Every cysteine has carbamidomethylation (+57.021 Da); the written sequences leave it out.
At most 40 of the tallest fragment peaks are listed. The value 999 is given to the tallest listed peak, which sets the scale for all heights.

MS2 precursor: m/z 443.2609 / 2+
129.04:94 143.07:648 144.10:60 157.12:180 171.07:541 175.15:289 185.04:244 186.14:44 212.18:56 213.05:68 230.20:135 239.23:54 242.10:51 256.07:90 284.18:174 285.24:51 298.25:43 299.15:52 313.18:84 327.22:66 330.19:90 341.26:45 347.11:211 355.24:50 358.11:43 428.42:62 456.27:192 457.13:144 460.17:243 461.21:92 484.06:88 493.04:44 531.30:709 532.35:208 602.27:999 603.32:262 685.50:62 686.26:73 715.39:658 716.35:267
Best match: AVIAAIGDR [99%]
Monoisotopic mass: 884.5080 Da; Mass error: -0.8 ppm; Cleavages seen: 6 of 8; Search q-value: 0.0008; From protein: Myosin-7 (MYH7, P12883); Location: 196-204; Organism: Homo sapiens; Specificity: one end was not made by the enzyme; Order not fixed by the main ion series: A1-V2, G7-D8
Fragment annotation:
143.07	a2
157.12	y1-H2O
171.07	b2
175.15	y1
256.07	a3
284.18	b3
327.22	a4
330.19	y3-NH3
347.11	y3
355.24	b4
358.11	y7++
460.17	y4
461.21	y4 iso1
531.30	y5
532.35	y5 iso1
602.27	y6
603.32	y6 iso1
715.39	y7
716.35	y7 iso1

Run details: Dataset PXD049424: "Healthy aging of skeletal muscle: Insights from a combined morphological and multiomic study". Sample organism: Homo sapiens. Sample details: material: skeletal muscle biopsy; clinical group: healthy (no neuromuscular disorder); extract: whole tissue protein lysate, tryptic digest. Proteins were proteolysed with trypsin. Instrument and fragmentation method: Orbitrap Fusion Lumos, HCD. Low-resolution MS/MS; allow 0.5 m/z on fragment masses.